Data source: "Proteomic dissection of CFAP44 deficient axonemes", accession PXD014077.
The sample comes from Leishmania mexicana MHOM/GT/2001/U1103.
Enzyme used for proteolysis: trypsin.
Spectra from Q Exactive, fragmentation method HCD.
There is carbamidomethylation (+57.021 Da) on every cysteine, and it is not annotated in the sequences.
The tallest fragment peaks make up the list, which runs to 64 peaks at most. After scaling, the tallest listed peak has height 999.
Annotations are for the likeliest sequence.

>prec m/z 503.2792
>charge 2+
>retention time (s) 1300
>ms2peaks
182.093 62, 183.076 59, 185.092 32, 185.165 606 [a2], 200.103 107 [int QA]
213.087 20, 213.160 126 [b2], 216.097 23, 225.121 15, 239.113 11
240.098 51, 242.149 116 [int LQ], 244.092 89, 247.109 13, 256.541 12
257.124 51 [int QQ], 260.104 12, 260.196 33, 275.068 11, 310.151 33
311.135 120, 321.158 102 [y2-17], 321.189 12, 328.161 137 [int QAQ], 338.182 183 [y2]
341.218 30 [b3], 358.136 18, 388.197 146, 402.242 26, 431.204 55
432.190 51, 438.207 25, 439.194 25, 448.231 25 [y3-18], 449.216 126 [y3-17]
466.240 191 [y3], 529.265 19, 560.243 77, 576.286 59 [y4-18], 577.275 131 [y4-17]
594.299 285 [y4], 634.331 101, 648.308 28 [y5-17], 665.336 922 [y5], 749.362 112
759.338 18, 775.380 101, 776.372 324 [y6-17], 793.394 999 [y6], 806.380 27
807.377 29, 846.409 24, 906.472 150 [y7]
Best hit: VLQAQQYR - 0.99
PTMs: none | Calculated monoisotopic mass: 1004.5403 Da | Intensity explained: 76% | Backbone bonds with an ion: 6 of 7 | Precursor neutral mass: 1004.544 Da | Residues whose order the peaks leave open: Y7-R8